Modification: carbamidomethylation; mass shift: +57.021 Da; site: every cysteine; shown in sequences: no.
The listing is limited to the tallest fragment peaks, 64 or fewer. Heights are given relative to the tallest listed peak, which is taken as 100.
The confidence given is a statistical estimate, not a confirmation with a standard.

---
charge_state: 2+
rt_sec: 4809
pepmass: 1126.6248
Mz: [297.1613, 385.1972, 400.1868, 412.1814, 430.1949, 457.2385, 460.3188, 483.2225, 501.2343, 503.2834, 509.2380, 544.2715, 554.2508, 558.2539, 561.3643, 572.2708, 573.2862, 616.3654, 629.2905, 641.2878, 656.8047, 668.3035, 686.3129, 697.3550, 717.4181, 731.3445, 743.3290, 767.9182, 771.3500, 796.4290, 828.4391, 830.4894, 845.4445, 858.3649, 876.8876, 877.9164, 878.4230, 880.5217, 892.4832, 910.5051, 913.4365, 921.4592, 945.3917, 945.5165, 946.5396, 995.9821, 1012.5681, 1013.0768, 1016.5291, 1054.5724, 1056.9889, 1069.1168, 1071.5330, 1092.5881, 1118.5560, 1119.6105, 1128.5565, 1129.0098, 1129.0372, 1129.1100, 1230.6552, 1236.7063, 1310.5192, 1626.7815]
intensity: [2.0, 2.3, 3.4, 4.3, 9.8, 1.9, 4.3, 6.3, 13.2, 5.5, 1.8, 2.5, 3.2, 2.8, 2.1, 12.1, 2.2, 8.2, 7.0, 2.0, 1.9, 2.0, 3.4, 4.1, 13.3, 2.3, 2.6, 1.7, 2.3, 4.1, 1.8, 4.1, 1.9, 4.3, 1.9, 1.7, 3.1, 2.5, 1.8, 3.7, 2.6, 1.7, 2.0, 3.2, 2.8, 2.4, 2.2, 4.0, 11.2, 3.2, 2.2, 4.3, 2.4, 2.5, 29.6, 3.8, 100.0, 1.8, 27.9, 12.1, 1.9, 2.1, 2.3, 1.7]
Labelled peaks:
y9	1016.5291
y19^2	1069.1168
y4	460.3188
b6	697.3550
b7	796.4290
y18^2 iso1	1013.0768
y18^2	1012.5681
b11	1236.7063
y11	1230.6552
b8-NH3	892.4832
Leading candidate: DLKPENVLLTLPDTNETLVK
Probability correct: 0.90
Mods: none
Monoisotopic mass: 2251.2311 Da
Precursor mass error: +1.7 ppm
Intensity explained: 10%
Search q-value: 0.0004

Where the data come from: The specimen is from Adineta vaga. Experimental condition: material: whole animal soluble protein extract. Proteolysis was carried out with trypsin. Acquisition instrument: timsTOF Pro.